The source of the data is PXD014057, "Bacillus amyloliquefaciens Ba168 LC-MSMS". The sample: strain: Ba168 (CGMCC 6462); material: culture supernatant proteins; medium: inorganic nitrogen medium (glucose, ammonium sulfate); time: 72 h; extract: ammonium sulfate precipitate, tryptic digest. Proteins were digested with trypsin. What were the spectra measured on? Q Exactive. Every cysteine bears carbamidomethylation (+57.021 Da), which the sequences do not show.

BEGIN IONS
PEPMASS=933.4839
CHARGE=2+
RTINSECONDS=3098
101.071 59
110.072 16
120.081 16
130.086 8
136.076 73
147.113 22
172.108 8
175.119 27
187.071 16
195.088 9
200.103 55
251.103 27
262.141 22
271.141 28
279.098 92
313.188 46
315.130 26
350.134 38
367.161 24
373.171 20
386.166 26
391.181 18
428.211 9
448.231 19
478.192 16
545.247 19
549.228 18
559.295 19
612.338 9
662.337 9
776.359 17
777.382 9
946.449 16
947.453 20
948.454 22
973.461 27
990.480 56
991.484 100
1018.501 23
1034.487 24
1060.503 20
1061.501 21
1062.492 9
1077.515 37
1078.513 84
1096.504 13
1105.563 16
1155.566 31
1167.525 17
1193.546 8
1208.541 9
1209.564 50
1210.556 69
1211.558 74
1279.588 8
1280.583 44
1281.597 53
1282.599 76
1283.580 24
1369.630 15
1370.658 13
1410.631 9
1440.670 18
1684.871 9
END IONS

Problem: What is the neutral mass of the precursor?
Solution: Subtract 1.00728 from the m/z and multiply the result by 2: 1864.953 Da.

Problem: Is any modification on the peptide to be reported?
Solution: No, there is none to report.

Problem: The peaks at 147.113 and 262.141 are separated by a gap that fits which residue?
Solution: A residue mass of 115.027, that of aspartate (D), matches the observed gap of 115.028.

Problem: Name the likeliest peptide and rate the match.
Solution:
* LAQLADVHDAAVTAVEDK [0.99]

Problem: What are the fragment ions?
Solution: 101.071: Imm-Q | 110.072: Imm-H | 130.086: y1-NH3 | 147.113: y1 | 262.141: y2 | 313.188: b3 | 373.171: y3-H2O | 391.181: y3 | 612.338: b6 | 662.337: y6 | 777.382: y15++ | 946.449: b9-NH3 | 1018.501: y10 | 1105.563: b11 | 1155.566: y11 | 1440.670: y14